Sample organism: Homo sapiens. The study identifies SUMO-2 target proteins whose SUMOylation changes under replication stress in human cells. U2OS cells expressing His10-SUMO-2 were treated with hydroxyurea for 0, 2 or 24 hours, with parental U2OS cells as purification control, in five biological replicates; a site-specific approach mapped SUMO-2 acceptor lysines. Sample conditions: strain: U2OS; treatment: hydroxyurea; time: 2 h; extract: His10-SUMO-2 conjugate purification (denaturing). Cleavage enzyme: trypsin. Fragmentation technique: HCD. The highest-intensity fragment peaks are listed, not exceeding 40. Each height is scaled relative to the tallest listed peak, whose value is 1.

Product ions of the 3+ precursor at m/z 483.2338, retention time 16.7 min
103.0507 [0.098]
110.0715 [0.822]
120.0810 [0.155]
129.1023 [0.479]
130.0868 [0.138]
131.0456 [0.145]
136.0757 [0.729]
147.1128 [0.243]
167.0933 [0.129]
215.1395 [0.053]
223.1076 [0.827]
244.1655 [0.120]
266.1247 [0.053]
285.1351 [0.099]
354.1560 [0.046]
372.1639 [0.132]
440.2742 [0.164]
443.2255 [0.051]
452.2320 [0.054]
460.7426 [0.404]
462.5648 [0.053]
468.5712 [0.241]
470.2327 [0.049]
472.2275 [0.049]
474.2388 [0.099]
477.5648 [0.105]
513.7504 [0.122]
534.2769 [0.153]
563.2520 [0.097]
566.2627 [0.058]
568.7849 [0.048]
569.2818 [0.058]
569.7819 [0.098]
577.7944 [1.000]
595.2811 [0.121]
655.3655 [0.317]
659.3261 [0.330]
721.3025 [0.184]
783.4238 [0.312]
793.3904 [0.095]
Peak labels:
mz,ion
103.0507,a1
110.0715,imm H
120.0810,imm F
129.1023,y1-H2O
130.0868,y1-NH3
131.0456,b1
136.0757,imm Y
147.1128,y1
266.1247,internal HQ
285.1351,internal FH
354.1560,internal SFH-H2O
372.1639,internal SFH
440.2742,y3
452.2320,y7-NH3²⁺
460.7426,y7²⁺
477.5648,precursor-NH3³⁺
534.2769,y8²⁺
568.7849,y9-H2O²⁺
569.2818,y9-NH3²⁺
577.7944,y9²⁺
655.3655,y5
659.3261,y10²⁺
783.4238,y6
Leading candidate: (+43.01)-SYSFHQSQHRK
Estimated probability: 0.99
Modified residues: carbamylation on the N-terminus | Theoretical neutral mass: 1446.6753 Da | Mass error: +3.0 ppm | Explained intensity: 71% | Cleavages seen: 8 of 10 | Protein match: Periphilin-1 (PPHLN1, Q8NEY8) | Position in protein: 161-171 | Observed mass: 1446.680 Da